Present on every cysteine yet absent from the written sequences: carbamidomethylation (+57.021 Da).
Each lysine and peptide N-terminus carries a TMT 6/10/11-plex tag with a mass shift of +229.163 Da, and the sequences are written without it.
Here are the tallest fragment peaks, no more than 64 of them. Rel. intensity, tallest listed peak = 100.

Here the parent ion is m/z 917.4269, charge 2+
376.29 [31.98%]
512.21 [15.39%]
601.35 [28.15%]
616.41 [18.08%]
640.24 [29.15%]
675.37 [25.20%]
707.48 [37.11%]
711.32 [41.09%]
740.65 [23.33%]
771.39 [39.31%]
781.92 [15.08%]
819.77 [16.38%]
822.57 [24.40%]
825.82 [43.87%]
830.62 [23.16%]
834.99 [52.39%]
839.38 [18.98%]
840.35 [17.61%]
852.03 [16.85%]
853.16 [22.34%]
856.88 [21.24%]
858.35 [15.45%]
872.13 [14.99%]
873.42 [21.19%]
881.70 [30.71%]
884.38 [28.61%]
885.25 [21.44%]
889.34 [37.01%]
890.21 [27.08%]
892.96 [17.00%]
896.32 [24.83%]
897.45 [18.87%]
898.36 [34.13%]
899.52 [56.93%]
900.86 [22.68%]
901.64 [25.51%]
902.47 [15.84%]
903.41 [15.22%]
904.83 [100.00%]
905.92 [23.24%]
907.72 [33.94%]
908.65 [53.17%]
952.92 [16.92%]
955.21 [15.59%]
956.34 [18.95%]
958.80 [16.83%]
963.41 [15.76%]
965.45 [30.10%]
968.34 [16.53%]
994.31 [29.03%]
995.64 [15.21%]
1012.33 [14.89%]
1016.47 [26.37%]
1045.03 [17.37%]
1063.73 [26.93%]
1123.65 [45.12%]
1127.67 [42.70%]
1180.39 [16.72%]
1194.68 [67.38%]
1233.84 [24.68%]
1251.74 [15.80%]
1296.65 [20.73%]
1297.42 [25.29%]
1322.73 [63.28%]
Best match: LGSFCLSEAGAGSDSF (65%)
Neutral mass: 1832.839 Da
Matched peaks: y5+ = 512.21 | y7+ = 640.24 | y8+ = 711.32 | y9+ = 840.35 | b8+ = 1123.65 | b9+ = 1194.68 | b10+ = 1251.74 | b11+ = 1322.73 | b4-H2O+ = 616.41 | p-H2O++ = 908.65

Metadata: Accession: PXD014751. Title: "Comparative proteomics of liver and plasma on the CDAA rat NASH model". The sample originates from Rattus norvegicus. Sample conditions: strain: Han Wistar (RjHan:WI); time: 12 weeks on diet; diet: CDAA and CSAA animals mixed in one TMT plex. The proteins were cleaved with trypsin. Fragmentation by CID; spectra measured on Orbitrap Fusion Lumos. The fragment scans are low resolution (about ±0.5 m/z).